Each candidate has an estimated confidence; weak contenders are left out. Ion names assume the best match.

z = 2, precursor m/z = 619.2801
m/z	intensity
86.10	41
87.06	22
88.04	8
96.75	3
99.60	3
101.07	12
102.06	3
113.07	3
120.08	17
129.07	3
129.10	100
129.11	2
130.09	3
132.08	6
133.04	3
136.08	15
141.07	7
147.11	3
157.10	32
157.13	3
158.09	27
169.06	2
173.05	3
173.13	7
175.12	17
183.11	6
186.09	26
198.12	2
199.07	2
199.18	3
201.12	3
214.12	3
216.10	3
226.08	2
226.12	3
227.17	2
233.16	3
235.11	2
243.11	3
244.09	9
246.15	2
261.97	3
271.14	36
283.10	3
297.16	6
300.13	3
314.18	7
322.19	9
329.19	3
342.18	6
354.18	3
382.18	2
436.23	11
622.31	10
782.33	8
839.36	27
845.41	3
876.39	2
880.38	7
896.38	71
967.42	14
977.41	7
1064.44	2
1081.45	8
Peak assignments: y1 at 175.12 | y2 at 322.19 | y3 at 436.23 | y4 at 622.31 | y5 at 782.33 | y6 at 839.36 | y7 at 896.38 | y8 at 967.42 | b2 at 157.10 | b3 at 271.14 | b4 at 342.18 | y1-NH3 at 158.09 | y9-NH3 at 1064.44 | b5-NH3 at 382.18 | a2 at 129.10 | a4 at 314.18 | internal-AG-CO at 101.07 | internal-AG at 129.07 | internal-NA at 186.09 | internal-VN at 214.12 | internal-NAG at 243.11 | internal-NAGG at 300.13 | Imm-N at 87.06 | Imm-F at 120.08 | Imm-R at 129.11 | Imm-C(cam) at 133.04
Putative peptide: GVNAGGC[Carbamidomethyl]WNFR, 99%
PTMs: carbamidomethylation on C7
Cleavages seen: 9 of 10
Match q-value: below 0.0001
Precursor neutral mass: 1236.546 Da

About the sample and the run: In terms of species, the sample is from Trichoplax sp. H2. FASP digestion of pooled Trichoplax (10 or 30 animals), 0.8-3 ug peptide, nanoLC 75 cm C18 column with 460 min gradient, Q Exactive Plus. Conditions of this sample: material: whole animals. Digest: trypsin. Ions fragmented via HCD.